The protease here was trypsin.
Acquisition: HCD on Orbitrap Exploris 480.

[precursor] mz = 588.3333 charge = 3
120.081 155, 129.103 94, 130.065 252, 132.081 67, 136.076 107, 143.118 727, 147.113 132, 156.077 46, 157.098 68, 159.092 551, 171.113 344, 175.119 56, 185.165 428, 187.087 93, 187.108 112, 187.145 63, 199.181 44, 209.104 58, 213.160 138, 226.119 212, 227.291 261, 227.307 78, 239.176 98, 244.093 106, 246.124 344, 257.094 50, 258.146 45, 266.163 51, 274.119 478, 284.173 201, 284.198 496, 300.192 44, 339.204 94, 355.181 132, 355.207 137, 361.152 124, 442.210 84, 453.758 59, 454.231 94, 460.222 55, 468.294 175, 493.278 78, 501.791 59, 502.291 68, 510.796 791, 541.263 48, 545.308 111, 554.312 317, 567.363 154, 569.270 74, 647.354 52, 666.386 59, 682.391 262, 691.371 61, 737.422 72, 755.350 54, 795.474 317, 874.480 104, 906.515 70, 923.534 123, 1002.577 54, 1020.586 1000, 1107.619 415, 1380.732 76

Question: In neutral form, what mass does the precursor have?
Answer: Taking the proton mass 1.00728 off the m/z and then multiplying by 3 gives 1761.978 Da.

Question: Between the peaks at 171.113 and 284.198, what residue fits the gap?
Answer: That is a gap of 113.085, so it matches leucine or isoleucine (L/I) (residue mass 113.084).

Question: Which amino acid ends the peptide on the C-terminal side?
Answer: Lysine, symbol K.

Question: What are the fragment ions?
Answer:
147.113: y1
284.173: y2
355.207: y3
468.294: y4
567.363: y5
682.391: y6
795.474: y7
923.534: y8
1020.586: y9
510.796: y9++
1107.619: y10
554.312: y10++
647.354: y11++
1380.732: y12
171.113: b2
284.198: b3
129.103: y1-H2O
266.163: y2-H2O
906.515: y8-NH3
453.758: y8-NH3++
1002.577: y9-H2O
501.791: y9-H2O++
545.308: y10-H2O++
143.118: a2
185.165: int(IV-CO)
187.108: int(VS)
209.104: int(AH)
213.160: int(IV)
226.119: int(PQ)
246.124: int(SW-CO)
274.119: int(SW)
300.192: int(IVS)
339.204: int(PQL)
361.152: int(SWS)
454.231: int(PQLD)
460.222: int(VSWS)
666.386: int(PQLDVL)
159.092: imm W
502.291: y9-H2O++ iso1

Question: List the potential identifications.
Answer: GLIVSWSPQLDVLAHK
Posterior probability: 99%
Lower-ranked matches: none close

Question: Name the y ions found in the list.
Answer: y1, y2, y3, y4, y5, y6, y7, y8, y9, y10, y11 and y12.

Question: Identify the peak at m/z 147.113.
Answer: The peak at m/z 147.113 is the ion y1, which here means the last residue (K), charge 1+.